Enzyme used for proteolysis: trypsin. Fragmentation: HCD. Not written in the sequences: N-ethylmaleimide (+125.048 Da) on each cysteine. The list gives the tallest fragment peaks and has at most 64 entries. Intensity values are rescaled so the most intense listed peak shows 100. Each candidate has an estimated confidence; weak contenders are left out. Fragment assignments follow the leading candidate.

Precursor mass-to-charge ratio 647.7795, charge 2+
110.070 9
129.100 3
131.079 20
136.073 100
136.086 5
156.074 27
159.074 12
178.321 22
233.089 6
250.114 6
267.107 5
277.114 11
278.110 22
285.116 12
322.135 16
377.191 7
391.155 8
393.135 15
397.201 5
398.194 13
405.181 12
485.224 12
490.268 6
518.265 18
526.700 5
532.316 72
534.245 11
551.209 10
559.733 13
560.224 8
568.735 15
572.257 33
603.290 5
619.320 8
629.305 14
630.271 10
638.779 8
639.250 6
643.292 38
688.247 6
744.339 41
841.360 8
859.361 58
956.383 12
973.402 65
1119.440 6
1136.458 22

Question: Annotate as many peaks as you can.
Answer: [(156.074, "y1"), (285.116, "y2"), (398.194, "y3"), (485.224, "y4"), (572.257, "y5"), (643.292, "y6"), (744.339, "y7"), (859.361, "y8"), (973.402, "y9"), (1136.458, "y10"), (568.735, "y10^2+"), (159.074, "b2"), (322.135, "b3"), (267.107, "y2-H2O"), (841.360, "y8-H2O"), (956.383, "y9-NH3"), (1119.440, "y10-NH3"), (559.733, "y10-H2O^2+"), (560.224, "y10-NH3^2+"), (131.079, "a2"), (639.250, "precursor-NH3^2+"), (250.114, "internal YN-CO"), (278.110, "internal YN"), (393.135, "internal YND"), (110.070, "imm H"), (136.073, "imm Y")]

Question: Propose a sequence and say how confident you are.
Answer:
  SAYNDTASSLEH | 99%

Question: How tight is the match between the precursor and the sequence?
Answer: -2.2 ppm, based on a calculated m/z of 647.7809.